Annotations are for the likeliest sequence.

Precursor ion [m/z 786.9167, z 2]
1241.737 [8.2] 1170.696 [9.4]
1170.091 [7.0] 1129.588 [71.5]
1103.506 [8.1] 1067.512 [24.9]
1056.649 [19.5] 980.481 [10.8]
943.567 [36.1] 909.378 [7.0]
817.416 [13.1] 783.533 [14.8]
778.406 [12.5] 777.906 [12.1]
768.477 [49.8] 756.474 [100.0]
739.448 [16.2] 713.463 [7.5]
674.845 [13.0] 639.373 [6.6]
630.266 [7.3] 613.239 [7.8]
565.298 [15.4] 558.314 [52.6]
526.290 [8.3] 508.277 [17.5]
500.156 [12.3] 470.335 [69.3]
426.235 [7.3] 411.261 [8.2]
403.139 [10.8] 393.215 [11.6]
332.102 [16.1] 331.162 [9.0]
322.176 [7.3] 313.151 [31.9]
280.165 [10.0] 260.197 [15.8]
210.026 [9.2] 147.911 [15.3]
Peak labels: {"260.20": "y2", "470.34": "y4", "783.53": "y7", "943.57": "y8", "1056.65": "y9", "1170.70": "y10", "1241.74": "y11", "332.10": "b3", "403.14": "b4", "630.27": "b6", "1103.51": "b10", "500.16": "b5-NH3", "613.24": "b6-NH3", "777.91": "parent-H2O++", "778.41": "parent-NH3++", "411.26": "internal-SIIP"}
Potential peptides:
  C[Carbamidomethyl]GNANLC[Carbamidomethyl]SIIPILK 99%
Modifications: carbamidomethylation on C1 and carbamidomethylation on C7
Monoisotopic mass: 1571.8164 Da
Error: +1.6 ppm
Share of listed intensity explained: 34%
Bonds covered: 7 of 13
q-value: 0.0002
Source protein: Citramalate synthase (cbdbA803, A0A916KMD2)
Species: Dehalococcoides mccartyi
Neutral mass: 1571.819 Da
Stretches of unproven order: C1-N3, S8-I10, P11-I12, L13-K14

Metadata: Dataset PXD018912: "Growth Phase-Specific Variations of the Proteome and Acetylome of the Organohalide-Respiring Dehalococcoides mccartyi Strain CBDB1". The specimen is from Dehalococcoides mccartyi CBDB1. Recorded for this sample: strain: CBDB1; material: cells; medium: carbonate-buffered synthetic medium with acetate, hydrogen and 1,2,3-trichlorobenzene. The digestion used trypsin.